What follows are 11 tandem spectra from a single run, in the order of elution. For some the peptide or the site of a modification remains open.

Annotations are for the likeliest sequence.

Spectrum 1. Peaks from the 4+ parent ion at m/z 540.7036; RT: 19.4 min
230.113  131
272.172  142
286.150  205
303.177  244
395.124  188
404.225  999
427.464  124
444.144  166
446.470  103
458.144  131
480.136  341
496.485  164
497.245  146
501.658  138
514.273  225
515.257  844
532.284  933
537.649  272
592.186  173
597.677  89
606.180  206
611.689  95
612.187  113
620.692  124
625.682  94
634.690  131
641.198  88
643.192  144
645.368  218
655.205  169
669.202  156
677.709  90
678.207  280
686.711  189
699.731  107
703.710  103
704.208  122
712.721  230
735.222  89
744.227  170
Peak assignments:
- y2, 303.177
- y3, 404.225
- y4, 532.284
- y5, 645.368
- b10²⁺, 606.180
- b12²⁺, 678.207
- y2-NH3, 286.150
- y4-H2O, 514.273
- y4-NH3, 515.257
- b12-H2O²⁺, 669.202
- int(QT), 230.113
Candidate sequences: {"DSGC(+57.02)C(+57.02)VQNDHSGC(+57.02)IQTQR, carrying a calcium ion in place of two protons (+37.947 Da) at an undetermined site": "40%", "another sequence or form": "60%"}

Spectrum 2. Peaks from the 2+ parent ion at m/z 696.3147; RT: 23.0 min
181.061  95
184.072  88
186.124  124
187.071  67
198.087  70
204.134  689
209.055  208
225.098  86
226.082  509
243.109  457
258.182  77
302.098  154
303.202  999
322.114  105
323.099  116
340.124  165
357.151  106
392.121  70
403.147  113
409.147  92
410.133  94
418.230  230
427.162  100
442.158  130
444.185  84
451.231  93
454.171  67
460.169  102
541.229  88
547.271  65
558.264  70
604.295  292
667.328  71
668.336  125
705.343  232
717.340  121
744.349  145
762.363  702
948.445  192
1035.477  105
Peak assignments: no ion series assigned
Candidate sequences: none found

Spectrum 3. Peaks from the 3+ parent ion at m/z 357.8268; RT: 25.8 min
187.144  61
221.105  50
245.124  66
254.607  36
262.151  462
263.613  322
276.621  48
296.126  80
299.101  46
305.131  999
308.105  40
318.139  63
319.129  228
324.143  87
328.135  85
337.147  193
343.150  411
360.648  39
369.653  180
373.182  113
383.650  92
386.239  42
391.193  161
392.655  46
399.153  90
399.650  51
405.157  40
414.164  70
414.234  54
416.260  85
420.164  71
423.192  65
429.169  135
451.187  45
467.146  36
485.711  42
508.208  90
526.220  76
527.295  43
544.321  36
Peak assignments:
- y2, 262.151
- y3, 391.193
- y7²⁺, 429.169
- y8²⁺, 485.711
- y8³⁺, 324.143
- y2-NH3, 245.124
- y3-H2O, 373.182
- y7-H2O²⁺, 420.164
- a2, 187.144
- int(LLE(+37.95)G), 451.187
- int(LE(+37.95)GE), 467.146
Candidate sequences: {"TLLEGEESR and a calcium ion in place of two protons (+37.947 Da), position not fixed by the fragments": "90%"}
From protein: Keratin, type II cytoskeletal 1 (KRT1, P04264)

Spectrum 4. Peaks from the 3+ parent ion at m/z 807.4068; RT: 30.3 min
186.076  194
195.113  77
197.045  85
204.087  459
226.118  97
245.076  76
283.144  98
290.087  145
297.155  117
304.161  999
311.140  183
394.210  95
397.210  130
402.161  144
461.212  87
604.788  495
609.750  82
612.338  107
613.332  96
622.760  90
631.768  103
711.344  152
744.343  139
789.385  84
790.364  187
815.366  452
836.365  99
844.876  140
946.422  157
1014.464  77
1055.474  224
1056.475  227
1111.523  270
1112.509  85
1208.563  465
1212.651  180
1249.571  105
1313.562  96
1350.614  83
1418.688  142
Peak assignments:
- y5, 461.212
- y9, 815.366
- y11, 1014.464
- y12, 1111.523
- y13, 1208.563
- y13²⁺, 604.788
- y15, 1418.688
- b8, 711.344
- b13, 1212.651
- b6-H2O²⁺, 283.144
- int(AGP), 226.118
- int(PAQ), 297.155
- int(PPAQ), 394.210
Candidate sequences: {"GPK(+57.02)GEGAGPPPPLPPAQPGAEGGGDR": "25%", "(+57.02)-GPKGEGAGPPPPLPPAQPGAEGGGDR": "10%", "another sequence or form": "65%"}
Localization is not certain.

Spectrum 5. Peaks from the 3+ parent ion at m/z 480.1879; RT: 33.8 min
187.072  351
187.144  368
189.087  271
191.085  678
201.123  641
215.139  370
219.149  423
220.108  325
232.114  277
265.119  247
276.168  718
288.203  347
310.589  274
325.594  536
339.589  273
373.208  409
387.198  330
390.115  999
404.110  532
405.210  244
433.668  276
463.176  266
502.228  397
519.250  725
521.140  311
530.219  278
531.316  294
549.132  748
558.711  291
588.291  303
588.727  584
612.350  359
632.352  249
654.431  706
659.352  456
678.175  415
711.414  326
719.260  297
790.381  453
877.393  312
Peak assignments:
- y2, 276.168
- y3, 405.210
- y4, 519.250
- b4, 549.132
- b5, 678.175
- y3-H2O, 387.198
- y4-NH3, 502.228
- a2, 191.085
- a4, 521.140
Candidate sequences: {"SMYEEEINETR + a calcium ion in place of two protons (+37.947 Da) (site open)": "90%"}
From protein: Lamin-B1 (LMNB1, P20700)

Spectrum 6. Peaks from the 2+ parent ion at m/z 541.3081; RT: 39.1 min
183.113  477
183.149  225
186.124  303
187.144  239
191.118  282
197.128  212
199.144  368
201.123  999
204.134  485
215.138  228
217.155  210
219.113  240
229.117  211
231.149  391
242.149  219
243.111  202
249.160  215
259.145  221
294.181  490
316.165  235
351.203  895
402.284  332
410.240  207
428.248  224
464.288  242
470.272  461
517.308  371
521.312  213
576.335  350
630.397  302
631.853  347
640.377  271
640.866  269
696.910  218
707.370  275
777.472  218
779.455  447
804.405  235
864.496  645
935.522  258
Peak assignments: no ion series assigned
Candidate sequences: none found

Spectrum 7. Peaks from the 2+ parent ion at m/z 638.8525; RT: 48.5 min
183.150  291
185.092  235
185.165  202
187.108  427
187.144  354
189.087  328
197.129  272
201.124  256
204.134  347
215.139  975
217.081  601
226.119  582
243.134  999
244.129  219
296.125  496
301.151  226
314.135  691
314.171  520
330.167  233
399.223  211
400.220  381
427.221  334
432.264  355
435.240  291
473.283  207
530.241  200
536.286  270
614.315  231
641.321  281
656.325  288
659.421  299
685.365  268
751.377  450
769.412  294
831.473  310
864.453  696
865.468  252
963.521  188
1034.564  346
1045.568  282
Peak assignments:
- y3, 435.240
- y4, 536.286
- y6, 751.377
- y7, 864.453
- y8, 963.521
- y9, 1034.564
- b2, 243.134
- b3, 314.171
- a2, 215.139
Candidate sequences: {"LEAVLNTTC(+57.02)KK": "99%"}
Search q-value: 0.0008 | From protein: Zinc finger CCHC domain-containing protein 17 (ZCCHC17, Q9NP64) | Peptide ends: one end was not made by the enzyme | Order not fixed by the main ion series: L1-E2, N6-T7, C9-K11

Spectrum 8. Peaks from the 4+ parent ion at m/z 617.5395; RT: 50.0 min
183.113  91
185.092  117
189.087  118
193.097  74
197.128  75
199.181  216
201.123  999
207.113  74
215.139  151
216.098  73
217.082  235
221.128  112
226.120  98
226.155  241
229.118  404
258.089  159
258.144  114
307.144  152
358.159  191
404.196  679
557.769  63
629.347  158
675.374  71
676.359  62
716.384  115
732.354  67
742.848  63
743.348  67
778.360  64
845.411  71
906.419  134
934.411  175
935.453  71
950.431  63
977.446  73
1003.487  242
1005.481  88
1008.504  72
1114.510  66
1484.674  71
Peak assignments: no ion series assigned
Candidate sequences: unassigned

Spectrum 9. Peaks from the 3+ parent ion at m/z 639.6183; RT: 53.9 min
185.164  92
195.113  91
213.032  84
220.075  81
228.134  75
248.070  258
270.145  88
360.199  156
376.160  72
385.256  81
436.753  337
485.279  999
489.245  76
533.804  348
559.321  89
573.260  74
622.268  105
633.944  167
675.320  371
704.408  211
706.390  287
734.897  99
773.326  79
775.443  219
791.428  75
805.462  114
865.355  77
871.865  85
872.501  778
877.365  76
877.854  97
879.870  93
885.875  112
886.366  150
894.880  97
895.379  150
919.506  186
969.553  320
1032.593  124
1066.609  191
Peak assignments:
- y3, 360.199
- y4, 489.245
- y5, 675.320
- y16²⁺, 894.880
- b16²⁺, 871.865
- y16-H2O²⁺, 885.875
- y16-NH3²⁺, 886.366
- parent-NH3³⁺, 633.944
- y16²⁺+i, 895.379
Candidate sequences: {"KGAAQWFGVSGDWEGQR with a calcium ion in place of two protons (+37.947 Da) (unlocalised)": "40%", "another sequence or form": "60%"}

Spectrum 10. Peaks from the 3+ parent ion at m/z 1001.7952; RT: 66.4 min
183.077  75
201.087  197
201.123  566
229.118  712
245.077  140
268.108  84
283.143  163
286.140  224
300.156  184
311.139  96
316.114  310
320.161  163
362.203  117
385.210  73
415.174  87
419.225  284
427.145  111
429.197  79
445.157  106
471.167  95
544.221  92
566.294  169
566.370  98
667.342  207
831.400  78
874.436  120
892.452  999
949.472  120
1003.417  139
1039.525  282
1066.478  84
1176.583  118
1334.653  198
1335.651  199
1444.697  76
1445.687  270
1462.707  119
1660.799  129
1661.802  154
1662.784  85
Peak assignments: no ion series assigned
Candidate sequences: unassigned

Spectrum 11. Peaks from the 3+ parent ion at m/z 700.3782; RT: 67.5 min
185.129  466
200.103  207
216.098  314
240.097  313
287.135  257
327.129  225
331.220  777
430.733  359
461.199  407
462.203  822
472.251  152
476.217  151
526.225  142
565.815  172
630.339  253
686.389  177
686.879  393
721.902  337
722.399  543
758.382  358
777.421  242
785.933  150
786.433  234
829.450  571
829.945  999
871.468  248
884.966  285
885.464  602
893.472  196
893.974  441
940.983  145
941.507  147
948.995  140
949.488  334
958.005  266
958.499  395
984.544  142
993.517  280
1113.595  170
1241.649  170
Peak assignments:
- y2, 331.220
- y9²⁺, 565.815
- y10²⁺, 630.339
- y11²⁺, 686.879
- y12²⁺, 722.399
- y13²⁺, 786.433
- y14²⁺, 829.945
- y15²⁺, 893.974
- y16²⁺, 958.005
- y17²⁺, 993.517
- b2, 185.129
- y6-NH3, 758.382
- y7-NH3, 871.468
- y8-NH3, 984.544
- y9-NH3, 1113.595
- y10-H2O, 1241.649
- y13-H2O²⁺, 777.421
- y15-H2O²⁺, 884.966
- y15-NH3²⁺, 885.464
- y16-H2O²⁺, 948.995
- y16-NH3²⁺, 949.488
- int(AQ), 200.103
- int(QS), 216.098
- int(SQA), 287.135
- y16²⁺+i, 958.499
Candidate sequences: {"LAQQSQALQ(+0.98)ELISELDRR": "90%"}
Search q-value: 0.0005 | From protein: E3 ubiquitin-protein ligase TRIM21 (TRIM21, P19474) | Order not fixed by the main ion series: E10-D16

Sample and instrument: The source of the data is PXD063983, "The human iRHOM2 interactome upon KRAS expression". Sample: Homo sapiens. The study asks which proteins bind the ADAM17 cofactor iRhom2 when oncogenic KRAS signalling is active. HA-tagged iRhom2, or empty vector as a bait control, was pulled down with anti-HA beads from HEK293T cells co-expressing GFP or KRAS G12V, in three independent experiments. Anti-HA immunoprecipitation from DDM RIPA lysates; on-bead urea denaturation, TCEP/chloroacetamide, LysC/trypsin digest, HLB desalting; nanoLC C18 50 cm, 60 min gradient, Q Exactive DDA top10 HCD. The sample: material: cells (anti-HA immunoprecipitate); genotype: HA-iRhom2 wild type; treatment: GFP control; medium: DMEM high glucose with 10% FBS; extract: anti-HA pull-down, on-bead tryptic digest. Digestion was done with trypsin. These are HCD spectra acquired on Q Exactive.